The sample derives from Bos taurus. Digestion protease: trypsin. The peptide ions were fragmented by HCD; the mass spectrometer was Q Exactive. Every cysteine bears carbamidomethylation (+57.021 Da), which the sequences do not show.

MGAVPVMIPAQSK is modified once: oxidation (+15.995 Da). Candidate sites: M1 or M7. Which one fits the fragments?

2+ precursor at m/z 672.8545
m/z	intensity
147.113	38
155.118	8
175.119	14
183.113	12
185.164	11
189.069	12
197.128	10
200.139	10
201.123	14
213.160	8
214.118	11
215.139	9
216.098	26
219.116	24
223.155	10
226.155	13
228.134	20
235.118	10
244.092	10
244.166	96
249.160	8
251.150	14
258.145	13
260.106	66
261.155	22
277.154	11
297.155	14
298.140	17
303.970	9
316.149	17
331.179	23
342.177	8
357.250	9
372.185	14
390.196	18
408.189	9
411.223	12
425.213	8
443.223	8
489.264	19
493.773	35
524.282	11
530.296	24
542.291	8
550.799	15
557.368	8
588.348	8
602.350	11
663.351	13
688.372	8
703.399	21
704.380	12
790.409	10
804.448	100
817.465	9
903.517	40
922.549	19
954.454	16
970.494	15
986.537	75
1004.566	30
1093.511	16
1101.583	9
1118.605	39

Localization to M7 is in line with b3 at 260.106, y9^2 at 493.773 and y9 at 986.537; localization to M1 is not. The modified residue is M7: MGAVPVM[+15.9949]IPAQSK.

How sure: 0.99
Interpreted peaks:
m/z 147.11: y1
m/z 189.07: b2
m/z 260.11: b3
m/z 297.16: int. PAQ
m/z 493.77: y9^2
m/z 530.30: y5
m/z 790.41: y7
m/z 986.54: y9
Further peaks fit a co-eluting peptide: AGVNTVTTLVENK (2+, m/z 673.37): b3 228.13, y2 261.16, b4 342.18, y3 390.20, b5 443.22, y4 489.26, b6 542.29, y5 602.35, y6 703.40, y7 804.45, y8 903.52, y9 1004.57, y10 1118.61